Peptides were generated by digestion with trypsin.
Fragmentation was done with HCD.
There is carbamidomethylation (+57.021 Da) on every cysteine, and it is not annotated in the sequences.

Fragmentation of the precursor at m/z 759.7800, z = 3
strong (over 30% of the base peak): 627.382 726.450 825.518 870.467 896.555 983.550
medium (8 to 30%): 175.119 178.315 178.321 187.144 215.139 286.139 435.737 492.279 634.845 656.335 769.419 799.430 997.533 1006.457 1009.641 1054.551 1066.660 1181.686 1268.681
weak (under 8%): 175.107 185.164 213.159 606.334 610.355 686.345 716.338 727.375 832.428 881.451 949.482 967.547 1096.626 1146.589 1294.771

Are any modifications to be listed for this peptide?
No modification to report.

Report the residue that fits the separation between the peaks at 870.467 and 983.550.
With a residue mass of 113.084, leucine or isoleucine (L/I) matches the gap of 113.083.

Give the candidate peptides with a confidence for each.
1. TIGDKGNIAILDGIAVVPILER (prob. 99%)

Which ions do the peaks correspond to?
{"175.119": "y1", "627.382": "y5", "726.450": "y6", "825.518": "y7", "896.555": "y8", "1009.641": "y9", "1066.660": "y10", "1181.686": "y11", "1294.771": "y12", "215.139": "b2", "686.345": "b7", "799.430": "b8", "870.467": "b9", "435.737": "b9^2", "983.550": "b10", "492.279": "b10^2", "1096.626": "b11", "606.334": "b12^2", "1268.681": "b13", "634.845": "b13^2", "610.355": "y5-NH3", "187.144": "a2", "286.139": "IGD internal"}